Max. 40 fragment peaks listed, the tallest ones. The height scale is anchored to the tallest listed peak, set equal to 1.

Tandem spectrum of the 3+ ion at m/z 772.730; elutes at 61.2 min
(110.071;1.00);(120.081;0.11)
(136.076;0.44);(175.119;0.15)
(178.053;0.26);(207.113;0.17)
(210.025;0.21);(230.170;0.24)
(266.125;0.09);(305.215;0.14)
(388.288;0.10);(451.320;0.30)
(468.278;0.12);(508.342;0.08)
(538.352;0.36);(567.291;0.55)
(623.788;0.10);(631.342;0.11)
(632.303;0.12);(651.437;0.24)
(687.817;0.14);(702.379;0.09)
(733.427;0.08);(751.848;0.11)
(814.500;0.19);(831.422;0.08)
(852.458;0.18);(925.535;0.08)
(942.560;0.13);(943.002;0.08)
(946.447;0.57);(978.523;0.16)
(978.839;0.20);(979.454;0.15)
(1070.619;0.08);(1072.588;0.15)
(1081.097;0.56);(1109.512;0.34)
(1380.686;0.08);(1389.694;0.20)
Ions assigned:
immonium H: 110.071
immonium Y: 136.076
int(HQ): 266.125
tag ion: 305.215
y1: 451.320
b1: 468.278
y2: 538.352
b7 2+: 623.788
b2: 631.342
y3: 651.437
b8 2+: 687.817
b3: 702.379
b9 2+: 751.848
y4: 814.500
b4: 831.422
y5-NH3: 925.535
y5: 942.560
b5: 946.447
y6: 1070.619
b6: 1109.512
Assignment: [TMTpro]-YYAEDYHQQYLSK[TMTpro] (confidence 99%)
Bond coverage: 12 of 12; Neutral mass: 2315.168 Da; Termini: one end was not made by the enzyme; Residues the ladder does not order: none

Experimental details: The study covers Acyrthosiphon pisum and Mus musculus. Carbonate membrane enrichment, NEM blocking of free cysteines, Lys-C/trypsin digestion, TMTpro labelling, SDC acid precipitation, DTT de-palmitoylation and iodoacetamide alkylation, high-pH RP fractionation into 20 fractions; nanoLC C18, Orbitrap Exploris 480, HCD. Sample details: material: tissue membrane protein fraction (pooled TMT mix of six tissues); tmt channels: kidney, heart, brain, liver, brown adipose tissue, white adipose tissue (2 replicates each), tissue mixture; extract: SDC-ACE enriched de-palmitoylated peptides; method: TMTpro labelling, high pH RP fractionation, Orbitrap Exploris 480, HCD; fraction: high pH fraction 05. The protease here was trypsin. Dissociation method: HCD.